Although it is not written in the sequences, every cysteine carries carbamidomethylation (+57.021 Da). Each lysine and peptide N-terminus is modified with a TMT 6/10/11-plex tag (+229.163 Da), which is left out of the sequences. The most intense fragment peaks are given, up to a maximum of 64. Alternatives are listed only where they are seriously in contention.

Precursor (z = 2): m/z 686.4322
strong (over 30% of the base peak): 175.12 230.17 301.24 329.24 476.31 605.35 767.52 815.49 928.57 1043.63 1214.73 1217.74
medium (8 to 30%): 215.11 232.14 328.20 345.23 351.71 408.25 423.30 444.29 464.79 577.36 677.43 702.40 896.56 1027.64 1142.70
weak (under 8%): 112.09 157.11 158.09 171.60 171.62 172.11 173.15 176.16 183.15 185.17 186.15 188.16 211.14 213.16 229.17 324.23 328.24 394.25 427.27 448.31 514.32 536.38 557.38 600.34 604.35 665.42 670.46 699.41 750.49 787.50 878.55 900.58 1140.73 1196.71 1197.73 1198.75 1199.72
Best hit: VFEPILVIGR
Estimated confidence: almost certain
Close rivals: none found
Modifications: only the fixed ones | Monoisotopic mass: 1370.8489 Da | Explained intensity: 79% | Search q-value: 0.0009 | From protein: Small ribosomal subunit protein uS9c (CHLRE_13g573351v5, A8HSU7) | Location: 47-56 | Measured neutral mass: 1370.850 Da | Order not shown by the fragments: none
Assigned peaks: 175.12 -> y1+; 232.14 -> y2+; 345.23 -> y3+; 444.29 -> y4+; 557.38 -> y5+; 670.46 -> y6+; 767.52 -> y7+; 896.56 -> y8+; 1043.63 -> y9+; 329.24 -> b1+; 476.31 -> b2+; 605.35 -> b3+; 702.40 -> b4+; 815.49 -> b5+; 928.57 -> b6+; 1027.64 -> b7+; 1140.73 -> b8+; 157.11 -> y1-H2O+; 158.09 -> y1-NH3+; 215.11 -> y2-NH3+; 328.20 -> y3-NH3+; 427.27 -> y4-NH3+; 750.49 -> y7-NH3+; 878.55 -> y8-H2O+; 301.24 -> a1+; 448.31 -> a2+; 577.36 -> a3+; 787.50 -> a5+; 900.58 -> a6+; 677.43 -> precursor-H2O++; 183.15 -> internal PI-CO; 185.17 -> internal LV-CO; 211.14 -> internal PI; 213.16 -> internal LV; 324.23 -> internal PIL; 423.30 -> internal PILV; 536.38 -> internal PILVI; 112.09 -> imm. R-NH3; 230.17 -> cleaved tag

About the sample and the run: Sample: Chlamydomonas reinhardtii. The sample: material: extracellular vesicles from culture medium. Digestion protease: trypsin. The spectra come from Orbitrap Fusion, and fragmentation was by HCD.